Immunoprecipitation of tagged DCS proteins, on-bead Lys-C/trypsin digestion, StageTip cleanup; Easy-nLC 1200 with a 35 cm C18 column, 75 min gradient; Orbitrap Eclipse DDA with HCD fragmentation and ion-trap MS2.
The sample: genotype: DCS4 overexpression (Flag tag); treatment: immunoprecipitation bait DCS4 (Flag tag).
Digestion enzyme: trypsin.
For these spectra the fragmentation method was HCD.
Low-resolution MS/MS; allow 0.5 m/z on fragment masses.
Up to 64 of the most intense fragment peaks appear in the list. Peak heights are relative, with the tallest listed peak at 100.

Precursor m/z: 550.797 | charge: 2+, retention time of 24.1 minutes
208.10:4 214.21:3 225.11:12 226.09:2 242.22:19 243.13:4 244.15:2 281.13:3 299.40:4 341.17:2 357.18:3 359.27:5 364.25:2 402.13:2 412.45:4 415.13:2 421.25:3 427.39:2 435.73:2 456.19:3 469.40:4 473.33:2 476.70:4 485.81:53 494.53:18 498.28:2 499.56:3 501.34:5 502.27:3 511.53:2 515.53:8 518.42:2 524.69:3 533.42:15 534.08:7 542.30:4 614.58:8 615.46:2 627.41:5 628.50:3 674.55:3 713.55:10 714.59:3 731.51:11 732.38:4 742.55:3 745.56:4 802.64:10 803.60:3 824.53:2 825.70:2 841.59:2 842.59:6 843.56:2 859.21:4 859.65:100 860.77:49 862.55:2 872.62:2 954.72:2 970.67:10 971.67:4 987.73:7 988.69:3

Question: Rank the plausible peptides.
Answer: LQGGMVRPDK
Assignment confidence: 0.99

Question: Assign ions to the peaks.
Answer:
b2+	242.22
b3+	299.40
b5-H2O+	469.40
y9++	494.53
y4+	515.53
y5+	614.58
y5+ 13C	615.46
b7+	742.55
y6+	745.56
y7+	802.64
y7+ 13C	803.60
y8-H2O+	841.59
y8-NH3+	842.59
y8-NH3+ 13C	843.56
y8+	859.65
y8+ 13C	860.77
b9+	954.72
y9-NH3+	970.67
y9-NH3+ 13C	971.67
y9+	987.73
y9+ 13C	988.69